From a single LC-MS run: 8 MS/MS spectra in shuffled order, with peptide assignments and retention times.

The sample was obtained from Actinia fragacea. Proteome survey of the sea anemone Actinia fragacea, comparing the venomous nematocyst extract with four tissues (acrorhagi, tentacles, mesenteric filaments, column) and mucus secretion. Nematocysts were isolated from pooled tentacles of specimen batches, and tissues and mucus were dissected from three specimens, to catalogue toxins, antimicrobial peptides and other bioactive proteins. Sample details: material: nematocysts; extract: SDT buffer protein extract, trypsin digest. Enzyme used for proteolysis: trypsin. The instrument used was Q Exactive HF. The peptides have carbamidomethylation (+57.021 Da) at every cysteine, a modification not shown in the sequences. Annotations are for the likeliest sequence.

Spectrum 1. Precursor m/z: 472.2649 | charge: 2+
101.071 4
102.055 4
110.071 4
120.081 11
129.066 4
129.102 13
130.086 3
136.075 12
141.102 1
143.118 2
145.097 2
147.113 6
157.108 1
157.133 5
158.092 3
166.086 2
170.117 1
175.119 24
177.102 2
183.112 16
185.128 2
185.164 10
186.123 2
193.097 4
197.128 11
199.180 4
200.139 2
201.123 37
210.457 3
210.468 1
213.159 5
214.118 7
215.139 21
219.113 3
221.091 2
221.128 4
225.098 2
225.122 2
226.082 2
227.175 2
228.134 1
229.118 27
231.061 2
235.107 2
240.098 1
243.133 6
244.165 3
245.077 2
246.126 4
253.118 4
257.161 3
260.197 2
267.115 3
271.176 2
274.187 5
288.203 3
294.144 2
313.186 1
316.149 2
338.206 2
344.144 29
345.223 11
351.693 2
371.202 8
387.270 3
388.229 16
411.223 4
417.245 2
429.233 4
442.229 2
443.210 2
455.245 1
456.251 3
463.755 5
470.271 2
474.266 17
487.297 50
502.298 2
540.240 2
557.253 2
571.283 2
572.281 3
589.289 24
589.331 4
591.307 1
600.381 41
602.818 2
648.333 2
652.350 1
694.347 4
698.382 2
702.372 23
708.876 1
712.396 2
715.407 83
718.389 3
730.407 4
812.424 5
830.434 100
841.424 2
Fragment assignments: {"157.108": "y1-H2O", "158.092": "y1-NH3", "175.119": "y1", "185.164": "internal-IV-CO", "186.123": "internal-VN-CO", "201.123": "a2", "213.159": "internal-IV", "214.118": "internal-VN", "229.118": "b2", "231.061": "internal-DD", "257.161": "y2-NH3", "274.187": "y2", "313.186": "internal-VNV", "316.149": "a3", "344.144": "b3", "371.202": "y3-NH3", "388.229": "y3", "442.229": "internal-DIVN", "443.210": "internal-DDIV", "470.271": "y4-NH3", "487.297": "y4", "600.381": "y5", "698.382": "y6-NH3", "715.407": "y6", "812.424": "y7-H2O", "830.434": "y7"}
Sequences that fit: {"IDDIVNVR": 0.99}
RT (min): 35.6

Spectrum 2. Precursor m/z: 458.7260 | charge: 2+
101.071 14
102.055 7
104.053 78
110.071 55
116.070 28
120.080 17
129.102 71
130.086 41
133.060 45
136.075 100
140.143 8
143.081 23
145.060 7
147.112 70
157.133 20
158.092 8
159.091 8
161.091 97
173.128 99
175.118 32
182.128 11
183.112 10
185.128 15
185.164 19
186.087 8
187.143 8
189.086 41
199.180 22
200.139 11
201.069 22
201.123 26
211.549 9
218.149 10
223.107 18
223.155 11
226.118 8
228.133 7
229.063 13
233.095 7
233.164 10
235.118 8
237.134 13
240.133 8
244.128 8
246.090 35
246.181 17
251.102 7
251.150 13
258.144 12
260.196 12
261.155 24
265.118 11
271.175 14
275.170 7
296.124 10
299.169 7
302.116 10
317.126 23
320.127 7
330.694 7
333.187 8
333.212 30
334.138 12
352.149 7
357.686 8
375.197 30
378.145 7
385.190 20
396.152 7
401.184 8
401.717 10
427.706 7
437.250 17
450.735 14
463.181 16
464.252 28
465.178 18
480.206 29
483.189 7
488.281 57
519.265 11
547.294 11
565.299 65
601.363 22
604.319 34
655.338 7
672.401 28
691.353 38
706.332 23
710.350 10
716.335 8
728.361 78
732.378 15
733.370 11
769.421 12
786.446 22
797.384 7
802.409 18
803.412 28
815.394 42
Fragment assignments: {"104.053": "imm(M)", "129.102": "y1-H2O", "130.086": "y1-NH3", "136.075": "imm(Y)", "147.112": "y1", "161.091": "a2", "189.086": "b2", "246.181": "y2", "302.116": "internal-TMS-H2O", "320.127": "internal-TMS", "333.212": "y3", "334.138": "b3-H2O", "352.149": "b3", "464.252": "y4", "483.189": "internal-SYTM", "547.294": "y5-H2O", "565.299": "y5", "710.350": "y6-H2O", "728.361": "y6", "797.384": "y7-H2O", "815.394": "y7"}
Sequences that fit: {"TSYTMSVK": 0.99}
RT (min): 22.1

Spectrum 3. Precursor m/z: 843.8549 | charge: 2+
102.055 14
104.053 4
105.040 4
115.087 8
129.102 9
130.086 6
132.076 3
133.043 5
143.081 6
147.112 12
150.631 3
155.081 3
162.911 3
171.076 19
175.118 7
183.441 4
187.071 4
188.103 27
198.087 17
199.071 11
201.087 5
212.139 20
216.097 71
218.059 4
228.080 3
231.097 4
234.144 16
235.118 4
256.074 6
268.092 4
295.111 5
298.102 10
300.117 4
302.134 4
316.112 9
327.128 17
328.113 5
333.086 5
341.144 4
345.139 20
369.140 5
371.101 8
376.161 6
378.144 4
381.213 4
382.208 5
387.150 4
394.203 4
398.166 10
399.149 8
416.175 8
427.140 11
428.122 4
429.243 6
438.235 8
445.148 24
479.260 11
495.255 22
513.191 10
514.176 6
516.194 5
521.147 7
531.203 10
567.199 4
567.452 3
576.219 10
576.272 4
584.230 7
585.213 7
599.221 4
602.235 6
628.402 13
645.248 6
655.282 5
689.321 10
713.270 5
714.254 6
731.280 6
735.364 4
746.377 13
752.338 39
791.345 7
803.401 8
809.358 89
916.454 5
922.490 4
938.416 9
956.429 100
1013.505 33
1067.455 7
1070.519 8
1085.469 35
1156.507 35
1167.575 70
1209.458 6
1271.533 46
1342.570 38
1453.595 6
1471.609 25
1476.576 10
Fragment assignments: {"102.055": "imm(E)", "129.102": "y1-H2O", "130.086": "y1-NH3", "133.043": "imm(C(cam))", "147.112": "y1", "155.081": "internal-GP", "187.071": "internal-AD", "188.103": "a2", "198.087": "b2-H2O", "199.071": "b2-NH3", "201.087": "internal-EA", "216.097": "b2", "218.059": "internal-CG", "231.097": "internal-TE", "234.144": "y2", "298.102": "internal-EAD-H2O", "302.134": "internal-TEA", "316.112": "internal-EAD", "327.128": "b3-H2O", "328.113": "b3-NH3", "345.139": "b3", "381.213": "y3", "387.150": "internal-EADA", "398.166": "b4-H2O", "399.149": "b4-NH3", "416.175": "b4", "438.235": "y4", "495.255": "y5", "513.191": "b5-H2O", "514.176": "b5-NH3", "531.203": "b5", "584.230": "b6-H2O", "585.213": "b6-NH3", "602.235": "b6", "655.282": "y6", "713.270": "b7-H2O", "714.254": "b7-NH3", "731.280": "b7", "752.338": "y7", "791.345": "y8-H2O", "809.358": "y8", "938.416": "y9-H2O", "956.429": "y9", "1067.455": "y10-H2O", "1085.469": "y10", "1156.507": "y11", "1271.533": "y12", "1342.570": "y13", "1471.609": "y14"}
Sequences that fit: {"NTEADAEFGPCGGFSK": 0.99}
RT (min): 41.2

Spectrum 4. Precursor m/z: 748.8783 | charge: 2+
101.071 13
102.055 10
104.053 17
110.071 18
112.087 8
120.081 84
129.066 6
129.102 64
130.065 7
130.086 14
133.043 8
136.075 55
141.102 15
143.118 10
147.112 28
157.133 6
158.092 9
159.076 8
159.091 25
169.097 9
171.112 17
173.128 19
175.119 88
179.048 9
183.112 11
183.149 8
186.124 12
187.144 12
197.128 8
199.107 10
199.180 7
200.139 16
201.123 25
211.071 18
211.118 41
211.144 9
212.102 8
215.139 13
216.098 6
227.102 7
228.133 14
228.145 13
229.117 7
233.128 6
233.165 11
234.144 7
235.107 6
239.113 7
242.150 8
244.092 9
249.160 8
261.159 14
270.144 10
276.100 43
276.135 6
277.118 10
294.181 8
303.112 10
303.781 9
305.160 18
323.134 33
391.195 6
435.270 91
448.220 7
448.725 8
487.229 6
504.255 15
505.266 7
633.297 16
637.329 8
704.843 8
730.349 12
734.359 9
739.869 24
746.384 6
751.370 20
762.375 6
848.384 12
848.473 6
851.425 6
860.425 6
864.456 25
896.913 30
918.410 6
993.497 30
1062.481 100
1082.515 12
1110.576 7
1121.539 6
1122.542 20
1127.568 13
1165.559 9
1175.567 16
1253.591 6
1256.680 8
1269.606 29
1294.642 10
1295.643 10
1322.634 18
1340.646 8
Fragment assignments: {"102.055": "imm(E)", "112.087": "imm(R-NH3)", "120.081": "imm(F)", "158.092": "y1-NH3", "175.119": "y1", "200.139": "internal-LN-CO", "201.123": "internal-DL-CO", "211.118": "b2-NH3", "228.133": "internal-LN", "228.145": "b2", "229.117": "internal-DL", "233.165": "internal-LF-CO", "261.159": "internal-LF", "277.118": "internal-FE", "305.160": "y2-NH3", "435.270": "y3", "487.229": "b4-NH3", "504.255": "b4", "633.297": "b5", "637.329": "y5", "704.843": "y11-NH3++", "739.869": "p-H2O++", "746.384": "b6", "751.370": "y6", "860.425": "b7", "864.456": "y7", "993.497": "y8", "1062.481": "b9", "1122.542": "y9", "1175.567": "b10", "1269.606": "y10", "1294.642": "a11", "1295.643": "a11 iso1", "1322.634": "b11"}
Sequences that fit: {"ARFEELNSDLFR": 0.99}
RT (min): 76.6

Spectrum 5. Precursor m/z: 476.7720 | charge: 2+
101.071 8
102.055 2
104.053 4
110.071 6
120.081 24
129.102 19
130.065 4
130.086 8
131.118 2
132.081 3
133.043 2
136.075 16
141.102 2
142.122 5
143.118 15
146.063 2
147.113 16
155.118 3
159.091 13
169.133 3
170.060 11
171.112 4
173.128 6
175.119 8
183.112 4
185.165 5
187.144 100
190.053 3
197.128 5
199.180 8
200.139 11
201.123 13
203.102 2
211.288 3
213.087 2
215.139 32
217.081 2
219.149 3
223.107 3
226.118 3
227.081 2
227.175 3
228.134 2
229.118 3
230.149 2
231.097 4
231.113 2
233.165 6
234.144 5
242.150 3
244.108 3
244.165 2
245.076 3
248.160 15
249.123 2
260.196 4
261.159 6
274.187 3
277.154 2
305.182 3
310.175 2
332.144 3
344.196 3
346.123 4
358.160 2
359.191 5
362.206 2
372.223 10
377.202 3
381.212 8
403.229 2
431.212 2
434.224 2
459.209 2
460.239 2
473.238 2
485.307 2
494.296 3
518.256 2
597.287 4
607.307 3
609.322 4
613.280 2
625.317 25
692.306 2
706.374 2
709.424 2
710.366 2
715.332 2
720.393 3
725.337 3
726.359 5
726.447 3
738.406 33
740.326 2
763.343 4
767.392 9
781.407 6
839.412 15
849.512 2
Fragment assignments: {"102.055": "imm(E)", "120.081": "imm(F)", "129.102": "y1-H2O", "130.086": "y1-NH3", "147.113": "y1", "187.144": "a2", "197.128": "b2-H2O", "199.180": "internal-LI-CO", "203.102": "internal-TE-CO", "213.087": "internal-TE-H2O", "215.139": "b2", "227.175": "internal-LI", "230.149": "y2-H2O", "231.097": "internal-TE", "231.113": "y4-NH3++", "233.165": "internal-IF-CO", "248.160": "y2", "249.123": "internal-FT", "261.159": "internal-IF", "332.144": "internal-TET", "344.196": "internal-IFT-H2O", "359.191": "y3-H2O", "362.206": "internal-IFT", "377.202": "y3", "460.239": "y4-H2O", "607.307": "y5-H2O", "625.317": "y5", "720.393": "y6-H2O", "738.406": "y6"}
Sequences that fit: {"TLIFTETK": 0.95}
RT (min): 38.8

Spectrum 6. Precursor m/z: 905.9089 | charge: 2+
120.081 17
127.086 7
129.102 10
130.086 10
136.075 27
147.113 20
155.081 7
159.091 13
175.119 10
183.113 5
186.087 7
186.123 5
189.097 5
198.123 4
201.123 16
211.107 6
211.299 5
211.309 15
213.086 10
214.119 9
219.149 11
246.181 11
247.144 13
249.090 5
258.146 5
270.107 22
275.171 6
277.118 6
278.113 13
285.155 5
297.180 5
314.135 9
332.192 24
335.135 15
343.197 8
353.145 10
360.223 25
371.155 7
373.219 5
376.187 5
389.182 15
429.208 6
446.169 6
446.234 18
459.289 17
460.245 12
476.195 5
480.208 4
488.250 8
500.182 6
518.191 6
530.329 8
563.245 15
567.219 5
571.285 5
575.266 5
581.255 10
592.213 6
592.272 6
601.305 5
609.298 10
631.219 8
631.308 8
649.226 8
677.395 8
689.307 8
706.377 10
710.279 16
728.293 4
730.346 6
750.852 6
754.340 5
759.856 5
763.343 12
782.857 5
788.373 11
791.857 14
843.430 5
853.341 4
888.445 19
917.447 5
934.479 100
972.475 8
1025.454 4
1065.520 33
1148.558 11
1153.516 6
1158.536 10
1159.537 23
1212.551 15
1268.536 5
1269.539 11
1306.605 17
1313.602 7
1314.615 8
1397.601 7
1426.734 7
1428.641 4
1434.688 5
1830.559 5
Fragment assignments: {"120.081": "imm(F)", "129.102": "y1-H2O", "130.086": "y1-NH3", "147.113": "y1", "201.123": "a2", "211.107": "b2-H2O", "246.181": "y2", "258.146": "a3", "270.107": "internal-GPD", "285.155": "internal-AVN", "314.135": "internal-PDT", "343.197": "y3-NH3", "360.223": "y3", "371.155": "internal-GPDT", "459.289": "y4", "476.195": "internal-PCFA", "480.208": "b5-H2O", "530.329": "y5", "575.266": "internal-PCFAV", "581.255": "b6-H2O", "592.213": "internal-PDTM[+15.9949]M", "677.395": "y6", "689.307": "internal-PCFAVN", "728.293": "b7-H2O", "754.340": "y13-H2O++", "759.856": "y14-CH4SO++", "763.343": "y13++", "782.857": "y14-H2O++", "791.857": "y14++", "917.447": "y8-NH3", "934.479": "y8", "1065.520": "y9", "1148.558": "y10-CH4SO", "1212.551": "y10", "1313.602": "y11", "1314.615": "y11 iso1", "1428.641": "y12"}
Sequences that fit: {"EVGPDTM[+15.9949]MPCFAVNVK": 0.99}
Another precursor seems to contribute: VFEQFGEELENNPTR (2+, m/z 904.93): y1 175.119, b2 247.144, y3 373.219, b3 376.187, y5 601.305, y6 730.346, y7 843.430, y8 972.475, y10 1158.536
RT (min): 58.6

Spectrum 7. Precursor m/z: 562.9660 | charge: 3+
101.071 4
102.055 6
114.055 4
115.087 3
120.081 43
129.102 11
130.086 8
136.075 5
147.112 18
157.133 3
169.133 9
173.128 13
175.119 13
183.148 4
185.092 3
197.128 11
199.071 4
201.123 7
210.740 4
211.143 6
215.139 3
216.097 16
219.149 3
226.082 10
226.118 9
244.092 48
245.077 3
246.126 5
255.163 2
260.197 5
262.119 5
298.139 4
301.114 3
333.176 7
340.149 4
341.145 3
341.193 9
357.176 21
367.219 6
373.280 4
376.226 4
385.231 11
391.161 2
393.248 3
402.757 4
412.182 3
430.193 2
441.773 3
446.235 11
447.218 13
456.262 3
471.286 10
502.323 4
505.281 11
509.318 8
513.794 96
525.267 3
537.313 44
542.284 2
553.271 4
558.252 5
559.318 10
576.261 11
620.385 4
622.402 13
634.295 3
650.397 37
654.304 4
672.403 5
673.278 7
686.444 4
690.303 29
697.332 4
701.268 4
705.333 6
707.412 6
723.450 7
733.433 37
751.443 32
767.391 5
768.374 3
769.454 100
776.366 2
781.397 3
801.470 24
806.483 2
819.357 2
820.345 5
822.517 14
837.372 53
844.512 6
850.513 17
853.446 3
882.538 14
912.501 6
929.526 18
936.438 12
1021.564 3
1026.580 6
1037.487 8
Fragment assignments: {"102.055": "imm(E)", "114.055": "b1", "120.081": "imm(F)", "129.102": "y1-H2O", "130.086": "y1-NH3", "147.112": "y1", "185.092": "b2", "301.114": "internal-ENG", "333.176": "y3", "341.193": "b3", "367.219": "b7-H2O++", "376.226": "b7++", "391.161": "internal-FNE", "430.193": "y4-NH3", "447.218": "y4", "509.318": "a5", "537.313": "b5", "558.252": "y5-H2O", "576.261": "y5", "622.402": "a6", "650.397": "b6", "673.278": "y6-NH3", "690.303": "y6", "723.450": "a7", "733.433": "b7-H2O", "751.443": "b7", "819.357": "y7-H2O", "820.345": "y7-NH3", "822.517": "a8", "837.372": "y7", "850.513": "b8", "936.438": "y8", "1037.487": "y9"}
Sequences that fit: {"[+42.0106]-AARPVITVFNENGEK": 0.99}
RT (min): 53.3

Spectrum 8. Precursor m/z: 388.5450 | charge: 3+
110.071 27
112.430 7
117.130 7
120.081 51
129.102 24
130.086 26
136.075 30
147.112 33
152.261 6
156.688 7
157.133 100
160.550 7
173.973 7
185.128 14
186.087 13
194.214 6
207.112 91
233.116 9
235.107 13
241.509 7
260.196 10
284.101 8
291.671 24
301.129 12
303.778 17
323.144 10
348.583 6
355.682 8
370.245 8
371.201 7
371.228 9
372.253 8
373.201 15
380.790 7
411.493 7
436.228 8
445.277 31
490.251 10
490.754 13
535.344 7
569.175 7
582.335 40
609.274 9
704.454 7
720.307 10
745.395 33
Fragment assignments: {"110.071": "imm(H)", "120.081": "imm(F)", "129.102": "y1-H2O", "130.086": "y1-NH3", "136.075": "imm(Y)", "147.112": "y1", "157.133": "a2", "185.128": "b2", "186.087": "internal-GQ", "207.112": "internal-SF-CO", "235.107": "internal-SF", "260.196": "y2", "291.671": "y5++", "301.129": "internal-YH", "323.144": "internal-HGQ", "370.245": "y3-H2O", "371.228": "y3-NH3", "373.201": "y6++", "436.228": "internal-HGQI", "445.277": "y4", "490.251": "y8++", "582.335": "y5", "745.395": "y6"}
Sequences that fit: {"ALSFYHGQIK": 0.99}
RT (min): 63.5